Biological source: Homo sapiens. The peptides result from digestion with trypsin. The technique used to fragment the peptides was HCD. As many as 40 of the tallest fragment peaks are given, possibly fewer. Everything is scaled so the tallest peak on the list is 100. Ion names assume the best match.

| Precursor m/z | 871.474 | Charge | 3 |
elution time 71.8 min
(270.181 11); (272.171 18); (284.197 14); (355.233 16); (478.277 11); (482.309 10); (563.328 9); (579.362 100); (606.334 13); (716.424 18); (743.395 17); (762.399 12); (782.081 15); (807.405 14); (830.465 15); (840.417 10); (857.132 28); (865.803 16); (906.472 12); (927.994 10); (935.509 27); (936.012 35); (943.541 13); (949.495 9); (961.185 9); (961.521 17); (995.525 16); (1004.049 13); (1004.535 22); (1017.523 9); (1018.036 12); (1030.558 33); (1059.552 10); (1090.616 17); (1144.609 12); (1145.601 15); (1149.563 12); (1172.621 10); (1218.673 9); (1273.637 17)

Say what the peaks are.
272.171 -> y2 +PR, 482.309 -> y4 +PI, 579.362 -> y5 +P, 716.424 -> y6 +H, 830.465 -> y7 +N, 943.541 -> y8 +L, 1090.616 -> y9 +F, 1218.673 -> y10 +Q, 935.509 -> y16^2, 270.181 -> b2 +[Carbamyl]-LL, 478.277 -> b4 +AH, 606.334 -> b5 +Q, 743.395 -> b6 +H, 1017.523 -> b17^2, 995.525 -> y17-17^2, 1059.552 -> y18-17^2, 936.012 -> y16^2 M+1

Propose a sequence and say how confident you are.
[Carbamyl]-LLAHQHPQAINQQFLNHPPIPR (99%)

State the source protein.
DNA-binding protein SATB2 (SATB2, Q9UPW6), residues 326 to 347.

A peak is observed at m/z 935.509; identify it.
m/z 935.509, ion y16^2, the last 16 residues (PQAINQQFLNHPPIPR), charge 2+.

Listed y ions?
y2, y4, y5, y6, y7, y8, y9, y10 and y16.